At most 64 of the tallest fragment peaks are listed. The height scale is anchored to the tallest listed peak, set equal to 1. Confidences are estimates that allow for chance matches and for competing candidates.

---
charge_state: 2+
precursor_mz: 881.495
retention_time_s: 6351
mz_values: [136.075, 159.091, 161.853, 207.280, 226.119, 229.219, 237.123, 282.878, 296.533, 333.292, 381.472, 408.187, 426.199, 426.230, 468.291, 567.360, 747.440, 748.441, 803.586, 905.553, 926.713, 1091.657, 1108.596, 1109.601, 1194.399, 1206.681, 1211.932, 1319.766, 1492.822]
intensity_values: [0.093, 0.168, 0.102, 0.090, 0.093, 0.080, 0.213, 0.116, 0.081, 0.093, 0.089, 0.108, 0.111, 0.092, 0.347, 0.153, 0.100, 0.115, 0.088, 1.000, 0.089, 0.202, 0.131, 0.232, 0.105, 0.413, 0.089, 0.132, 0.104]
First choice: LGGTNLDSVPLQVPVPR (90%)
Modified residues: none
Calculated monoisotopic mass: 1760.9785 Da
Source protein: Far upstream element-binding protein 3-like (LOC115581238, A0A671TMN4)
Order not fixed by the main ion series: L1-N5, S8-V9, P10-Q12, P14-R17
Peaks accounted for: 426.199 b5-17 | 468.291 y4 | 567.360 y5 | 905.553 y8 | 1091.657 y10 | 1206.681 y11 | 1319.766 y12

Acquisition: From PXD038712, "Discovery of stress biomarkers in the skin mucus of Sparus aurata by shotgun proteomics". The sample under study is from Sparus aurata. The peptides come from proteins digested with trypsin. Which instrument? Q Exactive.